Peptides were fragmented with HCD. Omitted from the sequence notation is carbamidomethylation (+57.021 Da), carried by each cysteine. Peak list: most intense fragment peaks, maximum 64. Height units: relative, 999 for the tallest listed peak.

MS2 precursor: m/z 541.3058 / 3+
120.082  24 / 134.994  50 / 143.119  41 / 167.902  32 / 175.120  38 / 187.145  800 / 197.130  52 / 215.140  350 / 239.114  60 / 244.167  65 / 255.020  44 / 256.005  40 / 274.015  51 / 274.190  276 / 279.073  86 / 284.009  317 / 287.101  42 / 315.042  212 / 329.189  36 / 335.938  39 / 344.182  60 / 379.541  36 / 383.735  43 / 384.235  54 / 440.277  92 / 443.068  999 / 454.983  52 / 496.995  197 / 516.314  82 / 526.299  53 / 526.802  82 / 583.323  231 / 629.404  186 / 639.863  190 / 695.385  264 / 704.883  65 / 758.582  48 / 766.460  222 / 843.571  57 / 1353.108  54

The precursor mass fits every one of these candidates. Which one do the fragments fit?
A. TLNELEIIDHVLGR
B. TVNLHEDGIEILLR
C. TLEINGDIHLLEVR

Answer: C
b and y ions matched in the spectrum: 3 for A, 1 for B and 12 for C.

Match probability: 99%
Annotation: 175.120 (y1) | 187.145 (a2) | 197.130 (b2-H2O) | 215.140 (b2) | 274.190 (y2) | 287.101 (internal NGD) | 344.182 (b3) | 383.735 (y6 2+) | 440.277 (y7 2+) | 516.314 (y4) | 526.299 (y9 2+) | 583.323 (y10 2+) | 629.404 (y5) | 639.863 (y11 2+) | 695.385 (y12-H2O 2+) | 766.460 (y6)